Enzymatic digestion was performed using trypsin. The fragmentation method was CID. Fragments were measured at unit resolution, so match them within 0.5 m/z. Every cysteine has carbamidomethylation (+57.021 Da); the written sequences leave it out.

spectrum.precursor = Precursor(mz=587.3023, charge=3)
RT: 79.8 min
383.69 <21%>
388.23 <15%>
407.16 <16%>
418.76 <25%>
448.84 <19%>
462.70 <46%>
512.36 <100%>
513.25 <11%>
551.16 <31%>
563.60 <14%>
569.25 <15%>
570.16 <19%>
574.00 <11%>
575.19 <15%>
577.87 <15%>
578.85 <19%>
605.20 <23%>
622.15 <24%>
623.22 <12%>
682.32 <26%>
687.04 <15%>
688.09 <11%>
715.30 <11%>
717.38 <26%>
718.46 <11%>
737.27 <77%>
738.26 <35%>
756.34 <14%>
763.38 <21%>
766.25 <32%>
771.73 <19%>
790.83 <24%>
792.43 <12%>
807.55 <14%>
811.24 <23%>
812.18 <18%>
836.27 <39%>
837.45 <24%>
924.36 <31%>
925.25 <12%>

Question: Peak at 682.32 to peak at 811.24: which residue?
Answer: The separation is 128.92, consistent with glutamate (E) at residue mass 129.04.

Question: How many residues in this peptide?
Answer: A total of 16 residues.

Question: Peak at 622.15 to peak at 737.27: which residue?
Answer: Gap 115.12: aspartate (D), residue mass 115.03.

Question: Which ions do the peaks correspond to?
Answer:
* 388.23 = y(4)
* 551.16 = y(5) +Y
* 622.15 = y(6) +A
* 737.27 = y(7) +D
* 836.27 = y(8) +V
* 418.76 = y(8)^2
* 756.34 = y(14)^2
* 407.16 = b(4)
* 682.32 = b(6) +FQ
* 811.24 = b(7) +E
* 924.36 = b(8) +I
* 462.70 = b(8)^2
* 512.36 = b(9)^2 +V
* 687.04 = b(12)^2 +DAY
* 715.30 = b(13)^2 +G
* 771.73 = b(14)^2 +I
* 605.20 = b(11)^2 or y(6)-17
* 623.22 = y(6) 13C
* 738.26 = y(7) 13C
* 837.45 = y(8) 13C
* 925.25 = b(8) 13C

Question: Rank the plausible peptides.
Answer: FTSAFQEIVDAYGIAK [0.99]

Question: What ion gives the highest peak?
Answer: Peak at m/z 512.36, assigned b(9)^2: the first 9 residues (FTSAFQEIV), charge 2+.

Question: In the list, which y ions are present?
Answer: y4, y5, y6, y7, y8 and y14.